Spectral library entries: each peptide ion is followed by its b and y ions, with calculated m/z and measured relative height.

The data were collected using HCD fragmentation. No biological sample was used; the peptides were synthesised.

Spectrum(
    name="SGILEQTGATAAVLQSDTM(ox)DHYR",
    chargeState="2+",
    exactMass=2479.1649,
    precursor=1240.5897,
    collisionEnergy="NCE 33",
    msms={175.119: (50, "y1"), 258.145: (100, "b3"), 338.182: (11, "y2"), 475.241: (64, "y3"), 500.271: (30, "b5"), 590.268: (13, "y4"), 1040.410: (17, "y8"), 1281.553: (22, "y10"), 1451.658: (16, "y12"), 1623.743: (14, "y14")}
)

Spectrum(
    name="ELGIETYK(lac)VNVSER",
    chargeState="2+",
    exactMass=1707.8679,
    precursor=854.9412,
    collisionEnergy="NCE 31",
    msms={175.119: (90, "y1"), 243.134: (26, "b2"), 300.155: (81, "b3"), 304.162: (15, "y2"), 391.194: (53, "y3"), 413.239: (24, "b4"), 490.262: (19, "y4"), 533.780: (1, "y8(2+)"), 542.282: (5, "b5"), 553.292: (2, "b9(2+)"), 604.305: (64, "y5"), 643.330: (9, "b6"), 648.825: (1, "y10(2+)"), 703.364: (88, "b12(2+)"), 703.373: (88, "y6"), 705.367: (1, "y11(2+)"), 806.393: (13, "b7"), 903.489: (77, "y7"), 1006.509: (3, "b8"), 1066.553: (63, "y8"), 1167.600: (100, "y9"), 1219.620: (1, "b10"), 1296.643: (98, "y10"), 1409.727: (5, "y11"), 1466.749: (24, "y12"), 1579.833: (1, "y13")}
)

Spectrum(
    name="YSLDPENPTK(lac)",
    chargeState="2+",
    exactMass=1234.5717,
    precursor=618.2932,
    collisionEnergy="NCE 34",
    msms={251.103: (20, "b2"), 379.190: (23, "y6(2+)"), 479.214: (6, "b4"), 660.320: (6, "y5"), 705.309: (4, "b6"), 757.373: (100, "y6"), 872.400: (25, "y7"), 985.484: (14, "y8"), 1072.516: (21, "y9")}
)

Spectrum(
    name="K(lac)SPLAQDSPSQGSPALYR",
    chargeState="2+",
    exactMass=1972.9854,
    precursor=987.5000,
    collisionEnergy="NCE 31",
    msms={175.119: (50, "y1"), 288.155: (28, "b2"), 338.182: (16, "y2"), 385.208: (26, "b3"), 451.266: (12, "y3"), 498.292: (39, "b4"), 538.280: (1, "y10(2+)"), 569.329: (34, "b5"), 619.356: (52, "y5"), 697.388: (8, "b6"), 706.388: (10, "y6"), 738.857: (10, "y14(2+)"), 763.410: (32, "y7"), 795.400: (5, "y15(2+)"), 812.415: (5, "b7"), 843.926: (74, "y16(2+)"), 887.442: (12, "y17(2+)"), 891.468: (18, "y8"), 899.447: (10, "b8"), 1075.553: (100, "y10"), 1083.532: (2, "b10"), 1162.585: (54, "y11"), 1277.612: (36, "y12"), 1355.644: (1, "b13"), 1405.671: (60, "y13"), 1476.708: (43, "y14"), 1589.792: (4, "y15"), 1686.845: (23, "y16")}
)

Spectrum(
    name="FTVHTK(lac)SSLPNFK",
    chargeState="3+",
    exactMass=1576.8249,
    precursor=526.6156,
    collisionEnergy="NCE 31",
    msms={147.113: (42, "y1"), 249.123: (15, "b2"), 253.142: (6, "y4(2+)"), 294.181: (28, "y2"), 348.192: (8, "b3"), 353.200: (4, "y6(2+)"), 393.711: (2, "b6(2+)"), 408.224: (14, "y3"), 437.227: (13, "b7(2+)"), 485.251: (1, "b4"), 505.277: (100, "y4"), 547.298: (3, "y9(2+)"), 586.298: (8, "b5"), 615.828: (45, "y10(2+)"), 618.361: (17, "y5"), 665.362: (23, "y11(2+)"), 705.393: (13, "y6"), 715.886: (20, "y12(2+)"), 786.414: (4, "b6"), 792.425: (17, "y7"), 960.479: (11, "b8"), 992.541: (5, "y8"), 1073.563: (2, "b9"), 1093.589: (12, "y9"), 1230.648: (4, "y10"), 1284.658: (2, "b11")}
)

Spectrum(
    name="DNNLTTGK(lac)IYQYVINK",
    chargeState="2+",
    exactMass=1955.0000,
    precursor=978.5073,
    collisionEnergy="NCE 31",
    msms={147.113: (15, "y1"), 230.077: (100, "b2"), 261.156: (70, "y2"), 344.120: (98, "b3"), 374.240: (51, "y3"), 457.204: (31, "b4"), 473.308: (29, "y4"), 558.252: (14, "b5"), 636.372: (25, "y5"), 659.299: (5, "b6"), 716.321: (5, "b7"), 742.357: (1, "b12(2+)"), 764.430: (14, "y6"), 863.972: (1, "y14(2+)"), 916.437: (4, "b8"), 927.493: (34, "y7"), 1029.521: (4, "b9"), 1040.578: (19, "y8"), 1240.694: (7, "y9"), 1297.715: (24, "y10"), 1320.643: (1, "b11"), 1398.763: (17, "y11"), 1483.706: (1, "b12"), 1499.810: (25, "y12"), 1582.775: (1, "b13"), 1612.895: (1, "y13"), 1726.937: (1, "y14")}
)